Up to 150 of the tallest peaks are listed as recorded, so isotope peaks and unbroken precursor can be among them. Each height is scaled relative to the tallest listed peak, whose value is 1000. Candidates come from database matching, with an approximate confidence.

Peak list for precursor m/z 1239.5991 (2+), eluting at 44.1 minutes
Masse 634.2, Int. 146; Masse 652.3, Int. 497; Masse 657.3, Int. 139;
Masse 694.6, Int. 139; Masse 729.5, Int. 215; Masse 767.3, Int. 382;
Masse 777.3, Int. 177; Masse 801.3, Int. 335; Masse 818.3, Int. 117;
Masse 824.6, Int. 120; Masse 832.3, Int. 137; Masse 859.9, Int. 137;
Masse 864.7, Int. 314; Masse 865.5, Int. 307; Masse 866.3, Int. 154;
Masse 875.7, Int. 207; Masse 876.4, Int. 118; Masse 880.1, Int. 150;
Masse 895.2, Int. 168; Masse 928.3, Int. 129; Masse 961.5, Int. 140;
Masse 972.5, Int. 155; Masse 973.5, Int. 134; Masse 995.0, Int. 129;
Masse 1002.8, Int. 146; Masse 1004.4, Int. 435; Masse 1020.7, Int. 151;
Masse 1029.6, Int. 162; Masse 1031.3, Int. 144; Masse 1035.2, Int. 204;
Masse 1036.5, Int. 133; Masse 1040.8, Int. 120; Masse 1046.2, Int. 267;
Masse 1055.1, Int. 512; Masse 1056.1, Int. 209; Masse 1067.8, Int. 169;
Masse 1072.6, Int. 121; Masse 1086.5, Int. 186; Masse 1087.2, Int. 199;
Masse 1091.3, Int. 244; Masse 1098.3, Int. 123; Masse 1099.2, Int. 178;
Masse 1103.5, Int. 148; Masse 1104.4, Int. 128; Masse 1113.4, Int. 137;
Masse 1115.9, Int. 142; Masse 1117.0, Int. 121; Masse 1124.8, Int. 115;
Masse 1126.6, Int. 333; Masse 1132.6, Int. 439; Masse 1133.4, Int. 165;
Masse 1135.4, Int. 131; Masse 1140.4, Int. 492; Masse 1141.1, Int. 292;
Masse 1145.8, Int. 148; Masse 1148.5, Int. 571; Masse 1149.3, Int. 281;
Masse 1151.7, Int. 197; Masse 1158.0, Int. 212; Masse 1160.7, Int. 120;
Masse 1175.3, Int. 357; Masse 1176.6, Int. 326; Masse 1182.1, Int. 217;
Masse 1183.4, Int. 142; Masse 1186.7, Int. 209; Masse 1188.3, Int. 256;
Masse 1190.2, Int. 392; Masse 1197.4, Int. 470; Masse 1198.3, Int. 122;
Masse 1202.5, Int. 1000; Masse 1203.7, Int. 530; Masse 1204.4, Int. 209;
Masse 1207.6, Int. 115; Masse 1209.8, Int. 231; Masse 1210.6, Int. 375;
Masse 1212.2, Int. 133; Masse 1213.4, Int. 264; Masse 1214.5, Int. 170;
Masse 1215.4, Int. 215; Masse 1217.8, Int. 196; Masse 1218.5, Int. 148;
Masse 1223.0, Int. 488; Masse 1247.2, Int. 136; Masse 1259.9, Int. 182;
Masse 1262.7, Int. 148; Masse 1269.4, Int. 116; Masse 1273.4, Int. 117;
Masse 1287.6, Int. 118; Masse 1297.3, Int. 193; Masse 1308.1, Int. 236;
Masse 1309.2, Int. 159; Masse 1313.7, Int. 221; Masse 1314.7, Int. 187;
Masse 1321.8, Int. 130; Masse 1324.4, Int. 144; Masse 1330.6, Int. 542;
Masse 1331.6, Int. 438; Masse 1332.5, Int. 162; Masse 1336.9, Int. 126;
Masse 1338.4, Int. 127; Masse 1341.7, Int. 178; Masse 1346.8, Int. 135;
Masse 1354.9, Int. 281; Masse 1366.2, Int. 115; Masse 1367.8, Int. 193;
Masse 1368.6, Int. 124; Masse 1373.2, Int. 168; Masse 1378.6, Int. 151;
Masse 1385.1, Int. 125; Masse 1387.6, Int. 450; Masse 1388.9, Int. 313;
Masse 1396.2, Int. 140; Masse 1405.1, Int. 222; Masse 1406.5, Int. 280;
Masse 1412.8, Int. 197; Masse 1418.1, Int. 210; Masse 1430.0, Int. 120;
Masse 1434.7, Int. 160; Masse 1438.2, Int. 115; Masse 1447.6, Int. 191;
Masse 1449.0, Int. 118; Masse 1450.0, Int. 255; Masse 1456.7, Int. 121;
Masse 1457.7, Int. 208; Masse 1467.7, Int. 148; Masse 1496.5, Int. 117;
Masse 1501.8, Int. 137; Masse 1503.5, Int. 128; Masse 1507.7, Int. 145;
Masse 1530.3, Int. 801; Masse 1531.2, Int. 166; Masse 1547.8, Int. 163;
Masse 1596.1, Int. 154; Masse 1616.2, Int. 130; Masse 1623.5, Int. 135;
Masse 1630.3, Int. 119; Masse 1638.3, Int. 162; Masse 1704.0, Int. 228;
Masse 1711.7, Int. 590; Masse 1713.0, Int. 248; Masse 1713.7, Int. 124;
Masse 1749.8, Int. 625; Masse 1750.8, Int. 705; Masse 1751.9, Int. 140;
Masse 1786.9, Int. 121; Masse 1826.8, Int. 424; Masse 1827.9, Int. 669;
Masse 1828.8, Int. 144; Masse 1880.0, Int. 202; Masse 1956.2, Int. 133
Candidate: VVGNPFDSRTEQGPQVDETQFK
Posterior probability: 99%
Other possibilities: none found
Mods: none
Chemical formula: C107H164N30O38
Monoisotopic mass: 2477.1823 Da
Mass error: +0.6 ppm
Matched intensity: 25%
Bond coverage: 10 of 21
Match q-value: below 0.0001
Measured neutral mass: 2477.184 Da
What each peak is: 1202.5 = b11, 1750.8 = y15 isotope, 1749.8 = y15, 1711.7 = b16, 1148.5 = y10, 1330.6 = b12, 1203.7 = b11 isotope, 1055.1 = y18++, 652.3 = y5, 1140.4 = y20++, 1387.6 = b13, 1331.6 = b12 isotope, 1826.8 = b17, 1190.2 = y21++, 767.3 = y6, 1149.3 = y10 isotope, 972.5 = b9

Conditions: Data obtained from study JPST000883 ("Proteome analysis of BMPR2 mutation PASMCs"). The biological material was derived from Mus musculus. Proteins were subjected to digestion with trypsin. The mass spectrometer used for acquisition was Orbitrap Fusion ETD. Fragment masses are of low resolution, good to about 0.5 m/z.